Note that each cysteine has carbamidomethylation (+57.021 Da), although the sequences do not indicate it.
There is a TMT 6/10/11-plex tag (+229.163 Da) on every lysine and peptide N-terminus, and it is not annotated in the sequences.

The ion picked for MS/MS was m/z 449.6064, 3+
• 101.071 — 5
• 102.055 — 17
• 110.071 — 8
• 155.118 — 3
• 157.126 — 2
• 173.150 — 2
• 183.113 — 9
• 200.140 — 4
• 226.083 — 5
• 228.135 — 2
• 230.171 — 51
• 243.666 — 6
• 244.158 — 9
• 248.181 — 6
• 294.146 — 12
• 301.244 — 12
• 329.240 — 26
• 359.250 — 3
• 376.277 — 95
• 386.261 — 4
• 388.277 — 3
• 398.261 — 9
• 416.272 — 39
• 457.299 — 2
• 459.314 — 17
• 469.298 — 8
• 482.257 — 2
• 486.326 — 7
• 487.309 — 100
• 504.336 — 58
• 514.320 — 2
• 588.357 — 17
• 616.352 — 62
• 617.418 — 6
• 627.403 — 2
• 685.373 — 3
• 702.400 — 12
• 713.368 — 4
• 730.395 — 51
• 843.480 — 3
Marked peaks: 101.07 imm Q, 102.06 imm E, 200.14 internal NL-CO, 228.14 internal NL, 230.17 tag ion, 244.16 y2-NH3++, 301.24 a1+, 329.24 b1+, 359.25 y1-NH3+, 376.28 y1+, 388.28 a2+, 398.26 b2-H2O+, 416.27 b2+, 459.31 a3+, 469.30 b3-H2O+, 486.33 y2-H2O+, 487.31 b3+, 504.34 y2+, 588.36 a4+, 616.35 b4+, 617.42 y3+, 702.40 a5+, 713.37 b5-NH3+, 730.40 b5+, 843.48 b6+
Suggested sequence: VSAENLQK
Reliability: 99%
PTMs: only the fixed ones | Calculated mass: 1345.7971 Da | Cleavages seen: 7 of 7 | From protein: Protein diaphanous homolog 1 (DIAPH1, O60610) | Residues: 1050-1057 | Organism: Homo sapiens | Order not fixed by the main ion series: none

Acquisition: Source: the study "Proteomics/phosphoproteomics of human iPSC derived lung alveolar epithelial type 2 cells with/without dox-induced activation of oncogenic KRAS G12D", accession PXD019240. Species sampled: Homo sapiens. The sample: strain: iPSC line with NKX2-1 GFP and SFTPC tdTomato reporters; material: iPSC-derived alveolar epithelial type 2 cells; genotype: doxycycline-inducible KRAS G12D in AAVS1; extract: whole proteome; tmt mix: doxycycline vs vehicle. Protein digestion was performed with trypsin. Acquisition instrument: Q Exactive HF-X. Peaks come from MaxQuant's processed lists, in which most multiply charged fragments are given as 1+.